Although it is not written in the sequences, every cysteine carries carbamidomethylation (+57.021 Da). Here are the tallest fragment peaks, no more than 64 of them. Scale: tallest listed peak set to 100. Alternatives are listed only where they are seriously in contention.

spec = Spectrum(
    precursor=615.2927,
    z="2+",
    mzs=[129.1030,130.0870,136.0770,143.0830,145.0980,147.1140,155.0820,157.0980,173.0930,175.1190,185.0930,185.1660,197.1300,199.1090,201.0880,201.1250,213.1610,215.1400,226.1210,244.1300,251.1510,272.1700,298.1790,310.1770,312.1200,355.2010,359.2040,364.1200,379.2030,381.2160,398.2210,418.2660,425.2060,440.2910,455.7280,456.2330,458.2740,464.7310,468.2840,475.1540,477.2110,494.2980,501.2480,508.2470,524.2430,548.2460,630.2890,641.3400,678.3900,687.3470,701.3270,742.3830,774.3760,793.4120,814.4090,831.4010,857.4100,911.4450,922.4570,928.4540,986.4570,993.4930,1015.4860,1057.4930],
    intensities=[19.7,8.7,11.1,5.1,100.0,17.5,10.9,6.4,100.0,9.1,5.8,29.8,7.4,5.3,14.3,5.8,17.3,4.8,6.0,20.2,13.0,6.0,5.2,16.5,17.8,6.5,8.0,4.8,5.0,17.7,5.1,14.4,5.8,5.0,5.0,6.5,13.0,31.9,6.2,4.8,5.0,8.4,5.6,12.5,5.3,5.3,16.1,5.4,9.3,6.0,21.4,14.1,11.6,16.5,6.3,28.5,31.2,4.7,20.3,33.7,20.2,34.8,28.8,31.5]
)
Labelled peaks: y1 +K = 147.1140 | y2 +Y = 310.1770 | y3 +A = 381.2160 | y4 +L = 494.2980 | y5 +M[+15.9949] = 641.3400 | y6 +T = 742.3830 | y7 +D = 857.4100 | y8 +E = 986.4570 | y9 +A = 1057.4930 | b2 +TA = 173.0930 | b3 +A = 244.1300 | y1-H2O = 129.1030 | y1-NH3 = 130.0870 | y6-CH4SO = 678.3900 | y7-CH4SO = 793.4120 | y8-CH4SO = 922.4570 | y9-CH4SO = 993.4930 | b2-H2O = 155.0820 | b3-H2O = 226.1210 | a2 = 145.0980 | int. AA = 143.0830 | int. AE = 201.0880 | int. DTM[+15.9949] = 364.1200 | imm Y = 136.0770
Sequence: TAAEDTM[+15.9949]LAYK, probability 50%; TAAEDTM[+15.9949]IAYK, probability 50%
The I/L forms fit the peaks equally well.
Measured neutral mass: 1228.571 Da

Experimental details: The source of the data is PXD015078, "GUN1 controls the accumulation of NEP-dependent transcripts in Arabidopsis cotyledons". Species sampled: Arabidopsis thaliana. Sample details: strain: Col-0; genotype: wild type; material: seedlings (cotyledons); treatment: lincomycin; time: 6 days after sowing; extract: soluble protein fraction. Enzymatic digestion was performed using trypsin. The instrument was Q Exactive.